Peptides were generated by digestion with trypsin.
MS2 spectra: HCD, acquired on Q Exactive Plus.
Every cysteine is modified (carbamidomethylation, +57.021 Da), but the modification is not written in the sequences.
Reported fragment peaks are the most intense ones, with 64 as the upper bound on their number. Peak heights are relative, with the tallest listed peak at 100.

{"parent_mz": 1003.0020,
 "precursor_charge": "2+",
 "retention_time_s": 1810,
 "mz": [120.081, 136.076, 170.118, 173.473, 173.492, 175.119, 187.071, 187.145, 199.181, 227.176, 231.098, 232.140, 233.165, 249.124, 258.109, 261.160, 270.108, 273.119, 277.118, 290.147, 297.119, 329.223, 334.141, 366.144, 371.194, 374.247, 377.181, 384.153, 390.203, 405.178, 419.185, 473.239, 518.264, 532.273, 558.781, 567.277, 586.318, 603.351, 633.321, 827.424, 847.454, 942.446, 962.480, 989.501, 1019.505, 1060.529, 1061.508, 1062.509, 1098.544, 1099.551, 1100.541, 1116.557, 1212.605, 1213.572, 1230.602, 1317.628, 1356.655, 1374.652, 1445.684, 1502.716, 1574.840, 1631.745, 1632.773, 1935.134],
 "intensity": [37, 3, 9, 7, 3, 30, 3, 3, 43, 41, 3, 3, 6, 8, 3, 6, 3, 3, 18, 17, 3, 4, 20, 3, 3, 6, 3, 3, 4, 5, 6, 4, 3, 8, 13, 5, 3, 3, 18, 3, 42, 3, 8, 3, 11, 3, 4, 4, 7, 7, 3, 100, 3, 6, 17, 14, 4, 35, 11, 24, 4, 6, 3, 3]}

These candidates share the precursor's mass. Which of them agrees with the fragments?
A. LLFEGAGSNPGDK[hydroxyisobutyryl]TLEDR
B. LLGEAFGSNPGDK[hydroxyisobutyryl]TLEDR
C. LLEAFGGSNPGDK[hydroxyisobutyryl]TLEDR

Choice A, LLFEGAGSNPGDK[hydroxyisobutyryl]TLEDR. Count the b and y ions that match: 18 for A, 14 for B and 14 for C.

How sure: 90%
Explained peaks:
120.081: immonium F
175.119: y1
187.071: int. EG
199.181: a2
227.176: b2
233.165: int. LF-CO
249.124: int. FE-CO
258.109: int. EGA
261.160: int. LF
270.108: int. PGD
273.119: y2-NH3
277.118: int. FE
290.147: y2
334.141: int. FEG
374.247: b3
384.153: int. NPGD
390.203: int. LFE
405.178: int. FEGA
419.185: y3
532.273: y4
558.781: y9²⁺
633.321: y5
847.454: y6
962.480: y7
1019.505: y8
1098.544: y9-H2O
1099.551: y9-H2O M+1
1116.557: y9
1213.572: y10-NH3
1230.602: y10
1317.628: y11
1374.652: y12
1445.684: y13
1502.716: y14
1631.745: y15